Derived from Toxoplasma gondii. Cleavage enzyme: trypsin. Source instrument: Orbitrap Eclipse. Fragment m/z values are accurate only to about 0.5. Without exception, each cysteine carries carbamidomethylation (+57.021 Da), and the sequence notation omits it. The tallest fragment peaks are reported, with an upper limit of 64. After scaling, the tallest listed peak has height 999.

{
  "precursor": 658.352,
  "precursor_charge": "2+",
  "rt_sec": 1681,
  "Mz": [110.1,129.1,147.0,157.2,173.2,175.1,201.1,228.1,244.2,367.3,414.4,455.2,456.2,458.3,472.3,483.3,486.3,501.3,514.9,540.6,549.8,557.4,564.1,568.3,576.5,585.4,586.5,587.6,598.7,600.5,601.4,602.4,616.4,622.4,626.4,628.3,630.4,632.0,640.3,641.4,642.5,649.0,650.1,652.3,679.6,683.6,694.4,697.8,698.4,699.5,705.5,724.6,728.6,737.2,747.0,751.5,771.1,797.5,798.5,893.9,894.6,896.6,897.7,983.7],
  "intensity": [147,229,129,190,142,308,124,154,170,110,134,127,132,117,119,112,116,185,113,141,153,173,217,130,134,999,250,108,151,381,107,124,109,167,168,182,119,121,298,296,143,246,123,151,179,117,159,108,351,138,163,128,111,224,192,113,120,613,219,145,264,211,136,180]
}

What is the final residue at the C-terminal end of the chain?
R, that is, arginine.

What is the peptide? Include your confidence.
SSASSVVIPGQQR
Confidence: high

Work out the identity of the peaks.
b2-18 or y1-18 at 157.2 | y1 or b2 at 175.1 | b3-18 at 228.1 | b6-18 at 501.3 | y5-17 at 568.3 | y5 at 585.4 | y5 M+1 at 586.5 | y6 at 698.4 | y6 M+1 at 699.5 | y7 at 797.5 | y7 M+1 at 798.5 | y8 at 896.6 | y8 M+1 at 897.7 | y9 at 983.7

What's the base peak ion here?
For m/z 585.4, the assignment is y5: the last 5 residues (PGQQR), charge 1+.

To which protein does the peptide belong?
Uncharacterized protein (TGME49_232080, S8GK56), residues 7053 to 7065.

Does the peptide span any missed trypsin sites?
Zero.

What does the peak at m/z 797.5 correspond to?
m/z 797.5 corresponds to y7, i.e. the last 7 residues (VIPGQQR), charge 1+.